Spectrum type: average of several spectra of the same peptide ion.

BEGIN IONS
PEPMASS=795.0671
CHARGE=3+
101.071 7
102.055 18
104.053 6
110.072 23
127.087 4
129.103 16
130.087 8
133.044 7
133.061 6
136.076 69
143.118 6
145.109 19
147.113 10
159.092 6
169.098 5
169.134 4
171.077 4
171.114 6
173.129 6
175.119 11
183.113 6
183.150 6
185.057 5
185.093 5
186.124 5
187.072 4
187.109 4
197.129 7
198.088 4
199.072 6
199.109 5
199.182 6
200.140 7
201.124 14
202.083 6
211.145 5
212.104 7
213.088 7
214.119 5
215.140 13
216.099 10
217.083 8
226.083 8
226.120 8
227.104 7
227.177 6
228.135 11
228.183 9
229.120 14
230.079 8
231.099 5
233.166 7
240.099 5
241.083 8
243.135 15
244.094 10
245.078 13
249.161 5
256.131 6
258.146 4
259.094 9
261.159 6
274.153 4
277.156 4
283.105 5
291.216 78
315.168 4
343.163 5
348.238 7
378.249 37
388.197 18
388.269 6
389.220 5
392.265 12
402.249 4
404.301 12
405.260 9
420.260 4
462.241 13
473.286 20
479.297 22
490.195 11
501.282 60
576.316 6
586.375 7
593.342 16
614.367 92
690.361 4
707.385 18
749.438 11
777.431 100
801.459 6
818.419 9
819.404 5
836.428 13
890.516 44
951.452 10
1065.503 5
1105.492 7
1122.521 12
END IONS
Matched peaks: 291.216 -> y1 +K(+144.10), 378.249 -> y2 +S, 479.297 -> y3 +T, 593.342 -> y4 +N, 707.385 -> y5 +N, 836.428 -> y6 +E, 951.452 -> y7 +D, 1065.503 -> y8 +N, 1122.521 -> y9 +G, 274.153 -> b1 +(+144.10)-E, 388.197 -> b2 +N, 501.282 -> b3 +I, 614.367 -> b4 +L, 777.431 -> b5 +Y, 890.516 -> b6 +I, 576.316 -> y4-NH3, 690.361 -> y5-NH3, 818.419 -> y6-H2O, 819.404 -> y6-NH3, 1105.492 -> y9-NH3, 473.286 -> a3, 586.375 -> a4, 749.438 -> a5, 187.072 -> int. EG, 198.088 -> int. NT-H2O, 199.182 -> int. IL-CO, 200.140 -> int. NI-CO, 202.083 -> int. ND-CO, 215.140 -> int. IE-CO, 216.099 -> int. NT, 217.083 -> int. DE-CO, 226.083 -> int. EN-H2O, 227.177 -> int. IL, 228.135 -> int. NI, 230.079 -> int. ND, 231.099 -> int. EE-CO, 241.083 -> int. EE-H2O, 243.135 -> int. IE, 244.094 -> int. EN, 245.078 -> int. DE, 249.161 -> int. LY-CO, 259.094 -> int. EE, 277.156 -> int. LY, 102.055 -> imm. E, 136.076 -> imm. Y, 145.109 -> cleaved tag
Top hit: (+144.10)-ENILYIIEEGNDENNTSK(+144.10)
Probability: 99%
Mods: an iTRAQ 4-plex tag on the N-terminus and an iTRAQ 4-plex tag on K18; Matched intensity: 69%; Bond coverage: 15 of 17; Residues whose order the peaks leave open: I7-E9

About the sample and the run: Sample species: Plasmodium falciparum. Fragmentation = HCD.